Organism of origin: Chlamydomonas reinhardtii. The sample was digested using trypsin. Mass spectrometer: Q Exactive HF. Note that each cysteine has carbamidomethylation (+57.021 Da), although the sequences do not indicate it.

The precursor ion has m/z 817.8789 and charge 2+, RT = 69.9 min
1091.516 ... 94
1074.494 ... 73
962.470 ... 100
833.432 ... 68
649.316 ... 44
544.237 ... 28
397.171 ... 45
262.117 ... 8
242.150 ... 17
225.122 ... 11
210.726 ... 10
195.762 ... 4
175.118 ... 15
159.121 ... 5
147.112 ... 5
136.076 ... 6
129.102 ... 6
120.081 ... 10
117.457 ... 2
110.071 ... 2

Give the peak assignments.
ion	m/z
y(8)	962.470
y(9)	1091.516
y(9)-NH3	1074.494
y(7)	833.432
b(4)	397.171
y(5)	649.316
b(5)	544.237
y(1)	175.118
b(2)	225.122
imm F	120.081

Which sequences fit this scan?
[Gln->pyro-Glu]-QLGDFEEALEGCKR, firm

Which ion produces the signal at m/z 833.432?
m/z 833.432 is labelled y(7), which refers to the last 7 residues (ALEGCKR), charge 1+.